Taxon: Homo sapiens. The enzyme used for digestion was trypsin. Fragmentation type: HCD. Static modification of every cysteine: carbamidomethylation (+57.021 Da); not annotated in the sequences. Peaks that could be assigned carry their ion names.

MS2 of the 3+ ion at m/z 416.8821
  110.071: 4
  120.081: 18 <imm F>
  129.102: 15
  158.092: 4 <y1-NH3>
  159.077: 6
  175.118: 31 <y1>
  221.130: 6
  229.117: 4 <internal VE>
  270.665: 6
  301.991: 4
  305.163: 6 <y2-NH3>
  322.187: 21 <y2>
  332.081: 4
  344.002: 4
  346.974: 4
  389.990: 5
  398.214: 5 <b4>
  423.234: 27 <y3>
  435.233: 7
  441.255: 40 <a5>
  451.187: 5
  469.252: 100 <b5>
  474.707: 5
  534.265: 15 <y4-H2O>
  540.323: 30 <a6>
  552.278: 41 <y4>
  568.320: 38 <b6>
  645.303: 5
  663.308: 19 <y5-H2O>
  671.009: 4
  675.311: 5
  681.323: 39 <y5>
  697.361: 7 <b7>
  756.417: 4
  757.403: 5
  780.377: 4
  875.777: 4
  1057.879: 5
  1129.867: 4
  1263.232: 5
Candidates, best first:
1. PRSGAVEETFR - high, 99%
PTMs: none
Monoisotopic mass: 1247.6258 Da
Precursor error: -1.1 ppm
Matched intensity: 79%
Source protein: Hydroxysteroid dehydrogenase-like protein 2 (HSDL2, Q6YN16)
Species: Homo sapiens
Order taken from the database: P1-G4